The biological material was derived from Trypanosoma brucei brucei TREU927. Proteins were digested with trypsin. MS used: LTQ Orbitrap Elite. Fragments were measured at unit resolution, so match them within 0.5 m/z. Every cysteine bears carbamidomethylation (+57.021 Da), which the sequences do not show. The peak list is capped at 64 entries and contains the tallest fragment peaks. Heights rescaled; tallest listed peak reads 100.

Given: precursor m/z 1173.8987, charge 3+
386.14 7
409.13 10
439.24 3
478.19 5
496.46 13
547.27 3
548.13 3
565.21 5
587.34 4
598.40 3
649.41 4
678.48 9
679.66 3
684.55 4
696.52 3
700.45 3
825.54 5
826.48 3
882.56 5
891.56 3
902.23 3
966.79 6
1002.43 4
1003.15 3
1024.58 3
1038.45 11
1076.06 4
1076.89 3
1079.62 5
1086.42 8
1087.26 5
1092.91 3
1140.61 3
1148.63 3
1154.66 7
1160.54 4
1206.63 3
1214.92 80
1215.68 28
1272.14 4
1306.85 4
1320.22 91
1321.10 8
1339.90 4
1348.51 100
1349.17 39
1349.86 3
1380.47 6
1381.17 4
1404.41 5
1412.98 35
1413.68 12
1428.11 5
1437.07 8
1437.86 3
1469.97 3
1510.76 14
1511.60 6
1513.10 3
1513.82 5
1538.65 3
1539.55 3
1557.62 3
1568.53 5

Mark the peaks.
386.14 → y(3) +PNR
598.40 → y(9) 2+
1214.92 → y(20) 2+
1348.51 → y(23) 2+ +GPL
1412.98 → y(24) 2+ +E
409.13 → b(4)
496.46 → b(5) +S
696.52 → b(7) +SL
825.54 → b(8) +E
882.56 → b(9) +G
1437.07 → b(26) 2+
478.19 → b(5)-H2O
565.21 → b(6)-H2O
678.48 → b(7)-H2O
679.66 → b(7)-H2O iso1

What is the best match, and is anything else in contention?
[-17.0265]-QALLSSLEGPLPCPAAEDESLYRDYLFDPNR, 99%

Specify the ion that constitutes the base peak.
You are looking at y(23) 2+ at m/z 1348.51, which corresponds to the last 23 residues (GPLPCPAAEDESLYRDYLFDPNR), charge 2+.

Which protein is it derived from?
AB hydrolase-1 domain-containing protein (Tb07.15M23.630, Q57Y49), residues 214 to 244.